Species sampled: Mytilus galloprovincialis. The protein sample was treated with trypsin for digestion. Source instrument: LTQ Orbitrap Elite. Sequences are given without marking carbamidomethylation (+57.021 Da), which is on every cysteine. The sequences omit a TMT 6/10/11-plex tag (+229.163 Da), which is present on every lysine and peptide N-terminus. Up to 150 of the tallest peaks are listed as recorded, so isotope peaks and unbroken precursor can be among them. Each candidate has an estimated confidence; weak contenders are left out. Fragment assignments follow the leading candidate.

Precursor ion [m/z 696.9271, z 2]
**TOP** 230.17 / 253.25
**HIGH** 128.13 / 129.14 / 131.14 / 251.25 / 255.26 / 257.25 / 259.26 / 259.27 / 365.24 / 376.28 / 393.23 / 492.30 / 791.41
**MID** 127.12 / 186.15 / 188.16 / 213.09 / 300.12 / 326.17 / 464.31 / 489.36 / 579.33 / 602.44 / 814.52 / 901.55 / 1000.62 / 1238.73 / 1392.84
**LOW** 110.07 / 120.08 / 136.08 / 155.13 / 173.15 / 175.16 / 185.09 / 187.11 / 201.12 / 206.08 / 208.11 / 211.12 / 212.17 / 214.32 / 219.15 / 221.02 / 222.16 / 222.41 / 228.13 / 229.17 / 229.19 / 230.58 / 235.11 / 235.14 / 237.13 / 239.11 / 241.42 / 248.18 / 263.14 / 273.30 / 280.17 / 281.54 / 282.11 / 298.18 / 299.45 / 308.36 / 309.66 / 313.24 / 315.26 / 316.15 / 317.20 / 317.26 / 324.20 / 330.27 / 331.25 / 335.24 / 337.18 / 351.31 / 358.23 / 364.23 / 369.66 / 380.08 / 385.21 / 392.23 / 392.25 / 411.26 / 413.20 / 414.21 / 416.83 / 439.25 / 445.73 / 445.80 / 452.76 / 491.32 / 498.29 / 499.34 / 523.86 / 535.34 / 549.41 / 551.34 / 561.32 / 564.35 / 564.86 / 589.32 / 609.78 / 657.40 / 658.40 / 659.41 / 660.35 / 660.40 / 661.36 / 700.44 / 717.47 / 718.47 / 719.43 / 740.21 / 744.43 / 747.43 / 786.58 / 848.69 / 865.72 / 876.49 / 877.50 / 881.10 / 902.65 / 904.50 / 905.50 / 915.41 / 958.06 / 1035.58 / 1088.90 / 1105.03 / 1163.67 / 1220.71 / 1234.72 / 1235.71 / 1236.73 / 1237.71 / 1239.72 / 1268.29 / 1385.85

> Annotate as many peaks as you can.
376.28 = y1 +K | 489.36 = y2 +L | 602.44 = y3 +L | 717.47 = y4 +D | 814.52 = y5 +P | 901.55 = y6 +S | 1000.62 = y7 +V | 393.23 = b1 +Y | 492.30 = b2 +V | 579.33 = b3 +S | 791.41 = b5 +PD | 904.50 = b6 +L | 700.44 = y4-NH3 | 561.32 = b3-H2O | 365.24 = a1 | 464.31 = a2 | 551.34 = a3 | 1392.84 = parent | 282.11 = internal-SPD-H2O | 300.12 = internal-SPD | 326.17 = internal-PDL | 413.20 = internal-SPDL | 439.25 = internal-PDLL | 136.08 = immonium Y | 230.17 = intact tag | 127.12 = reporter | 128.13 = reporter | 129.14 = reporter | 131.14 = reporter | 414.21 = internal-SPDL iso1 | 718.47 = y4 iso1

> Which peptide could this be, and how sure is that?
YVSPDLLK (very high)

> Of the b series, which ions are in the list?
b1, b2, b3, b5 and b6.

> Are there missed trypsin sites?
There are none.